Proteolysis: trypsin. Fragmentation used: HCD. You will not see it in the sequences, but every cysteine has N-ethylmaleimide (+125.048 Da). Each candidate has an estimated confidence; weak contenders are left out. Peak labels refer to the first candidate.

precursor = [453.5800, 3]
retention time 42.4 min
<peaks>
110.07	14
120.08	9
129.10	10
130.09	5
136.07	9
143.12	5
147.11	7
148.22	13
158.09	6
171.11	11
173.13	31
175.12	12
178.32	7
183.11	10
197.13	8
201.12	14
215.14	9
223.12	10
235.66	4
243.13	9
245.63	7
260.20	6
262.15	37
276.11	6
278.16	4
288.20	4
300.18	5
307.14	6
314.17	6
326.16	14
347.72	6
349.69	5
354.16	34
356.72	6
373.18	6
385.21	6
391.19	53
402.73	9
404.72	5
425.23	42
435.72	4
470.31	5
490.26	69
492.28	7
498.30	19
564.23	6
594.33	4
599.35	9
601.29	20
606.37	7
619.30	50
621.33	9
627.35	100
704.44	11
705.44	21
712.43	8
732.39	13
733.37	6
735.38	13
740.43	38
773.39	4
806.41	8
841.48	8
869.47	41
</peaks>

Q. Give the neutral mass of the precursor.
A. 1357.718 Da, from (m/z − 1.00728) × 3.

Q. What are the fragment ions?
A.
175.12 y1
262.15 y2
391.19 y3
490.26 y4
245.63 y4++
619.30 y5
732.39 y6
385.21 b3
498.30 b4
627.35 b5
314.17 b5++
740.43 b6
869.47 b7
158.09 y1-NH3
373.18 y3-H2O
601.29 y5-H2O
621.33 y10-H2O++
120.08 b2-NH3++
470.31 a4
599.35 a5
712.43 a6
841.48 a7
215.14 int EL-CO
243.13 int EL

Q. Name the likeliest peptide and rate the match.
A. VRELELEVESR - 99%

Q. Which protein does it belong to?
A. Cell polarity protein, Tea1 (Rt10032_c05g2231, A0A511KFM6, Rhodotorula toruloides), residues 1224 to 1234; it is shared, with other genes numbering 3.

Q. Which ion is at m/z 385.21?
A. The peak at m/z 385.21 belongs to b3, i.e. the first 3 residues (VRE), charge 1+.

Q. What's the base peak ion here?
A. m/z: 627.35 | Ion: b5 | Description: the first 5 residues (VRELE), charge 1+

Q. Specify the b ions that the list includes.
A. b3, b4, b5, b6 and b7.